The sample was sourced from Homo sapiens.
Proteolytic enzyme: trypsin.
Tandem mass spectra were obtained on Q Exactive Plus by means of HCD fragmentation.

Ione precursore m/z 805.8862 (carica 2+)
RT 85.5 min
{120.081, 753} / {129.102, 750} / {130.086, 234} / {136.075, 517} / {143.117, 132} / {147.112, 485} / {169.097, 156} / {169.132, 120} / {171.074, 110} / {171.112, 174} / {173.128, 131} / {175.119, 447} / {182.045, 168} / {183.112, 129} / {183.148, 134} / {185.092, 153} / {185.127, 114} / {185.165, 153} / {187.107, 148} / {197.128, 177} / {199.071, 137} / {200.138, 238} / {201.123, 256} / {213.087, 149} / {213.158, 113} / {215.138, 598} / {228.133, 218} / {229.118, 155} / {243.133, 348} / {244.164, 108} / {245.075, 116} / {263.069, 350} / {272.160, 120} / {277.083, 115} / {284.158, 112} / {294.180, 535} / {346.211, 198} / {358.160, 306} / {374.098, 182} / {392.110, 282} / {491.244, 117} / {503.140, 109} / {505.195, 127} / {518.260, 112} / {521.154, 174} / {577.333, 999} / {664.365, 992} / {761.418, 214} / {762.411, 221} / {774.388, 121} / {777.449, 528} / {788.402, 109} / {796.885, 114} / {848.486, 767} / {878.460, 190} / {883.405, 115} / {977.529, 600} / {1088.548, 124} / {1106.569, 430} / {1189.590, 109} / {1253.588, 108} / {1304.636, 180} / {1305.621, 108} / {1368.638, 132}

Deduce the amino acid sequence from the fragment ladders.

The 2+ precursor ion, m/z 805.8862, has neutral mass 1609.758 Da.

Start at 19.018 (water plus a proton) and follow the y series from the C-terminus:
y1 147.112: +128.094 = K
y2 294.180: +147.068 = F
y? 577.333: +283.153 = an unassigned stretch
y? 664.365: +87.032 = S
y? 777.449: +113.084 = L/I
y? 848.486: +71.037 = A
y? 977.529: +129.043 = a mass that would fit E
y? 1106.569: +129.040 = E
y? 1368.638: +262.069 = a gap that could be D + M(+15.99), or M + M
Delta mass, final y ion to intact peptide (MH+): 242.13 = a gap that could be E + L/I, or K + N

b series | from N-terminus | start H+ (1.007):
b2 243.133: +242.126 = a gap that could be E + L/I, or K + N
b3 358.160: +115.027 = D
b4 505.195: +147.035 = M(+15.99)

These steps get as far as [242.126]DM[Oxidation]E[129.043]ALS[283.153]FK, leaving the gaps open. L = Leu or Ile.

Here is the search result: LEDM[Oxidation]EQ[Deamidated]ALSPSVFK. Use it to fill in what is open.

LE weighs 242.127, for the gap of 242.126.
Q[Deamidated] weighs 129.043, for the gap of 129.043.
PSV weighs 283.153, for the gap of 283.153.
Whole peptide: calculated 1609.755 Da, measured 1609.758.

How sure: 99%
Peak labels: 120.081: imm F | 129.102: y1-H2O+ | 130.086: y1-NH3+ | 147.112: y1+ | 169.097: int(SV-H2O) | 173.128: int(LS-CO) | 183.112: int(LS-H2O) | 185.092: int(SP) | 185.127: int(AL) | 187.107: int(SV) | 201.123: int(LS) | 215.138: a2+ | 243.133: b2+ | 245.075: int(ED) | 263.069: int(DM[Oxidation]) | 272.160: int(ALS) | 277.083: int(M[Oxidation]E) | 284.158: int(PSV) | 294.180: y2+ | 358.160: b3+ | 374.098: int(EDM[Oxidation]-H2O) | 392.110: int(EDM[Oxidation]) | 505.195: b4+ | 521.154: int(EDM[Oxidation]E) | 577.333: y5+ | 664.365: y6+ | 777.449: y7+ | 796.885: parent-H2O++ | 848.486: y8+ | 883.405: b8-CH4SO+ | 977.529: y9+ | 1106.569: y10+ | 1253.588: b12-CH4SO+ | 1304.636: y12-CH4SO+ | 1368.638: y12+